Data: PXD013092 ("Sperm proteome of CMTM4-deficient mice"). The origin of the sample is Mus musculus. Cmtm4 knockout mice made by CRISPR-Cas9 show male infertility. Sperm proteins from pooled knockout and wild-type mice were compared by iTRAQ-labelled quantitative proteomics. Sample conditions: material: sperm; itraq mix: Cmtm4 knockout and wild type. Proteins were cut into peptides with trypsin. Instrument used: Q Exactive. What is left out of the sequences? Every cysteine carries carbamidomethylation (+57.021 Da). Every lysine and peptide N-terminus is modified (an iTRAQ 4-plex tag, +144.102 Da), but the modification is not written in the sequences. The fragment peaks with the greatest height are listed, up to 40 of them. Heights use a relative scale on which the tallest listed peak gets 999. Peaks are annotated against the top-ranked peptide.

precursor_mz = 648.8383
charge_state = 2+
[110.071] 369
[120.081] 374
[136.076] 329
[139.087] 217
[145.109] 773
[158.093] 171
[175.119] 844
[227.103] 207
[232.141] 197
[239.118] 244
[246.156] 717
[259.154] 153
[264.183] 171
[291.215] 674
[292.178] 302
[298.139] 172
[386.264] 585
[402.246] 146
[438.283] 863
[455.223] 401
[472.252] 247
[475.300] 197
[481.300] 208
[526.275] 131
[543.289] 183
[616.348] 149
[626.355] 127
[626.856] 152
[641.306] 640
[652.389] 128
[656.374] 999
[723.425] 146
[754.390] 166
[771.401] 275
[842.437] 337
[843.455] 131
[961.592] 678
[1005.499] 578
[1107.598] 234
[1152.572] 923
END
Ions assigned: 120.08: Imm-F | 136.08: Imm-Y | 145.11: tag ion | 158.09: y1-NH3 | 175.12: y1 | 227.10: int(PE) | 246.16: y2 | 264.18: a1 | 292.18: b1 | 298.14: int(APE) | 455.22: y4-NH3 | 472.25: y4 | 526.28: b3 | 543.29: y5 | 641.31: b4 | 656.37: y6 | 754.39: b5 | 771.40: y7 | 842.44: y8 | 1005.50: y9
Best match: FYADLAPEAR
Confidence: confident, 99%
Calculated mass: 1295.6632 Da
Mass error: -0.9 ppm
Share of listed intensity explained: 55%
Backbone bonds with an ion: 8 of 9
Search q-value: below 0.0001
Taxon: Mus musculus
Precursor neutral mass: 1295.662 Da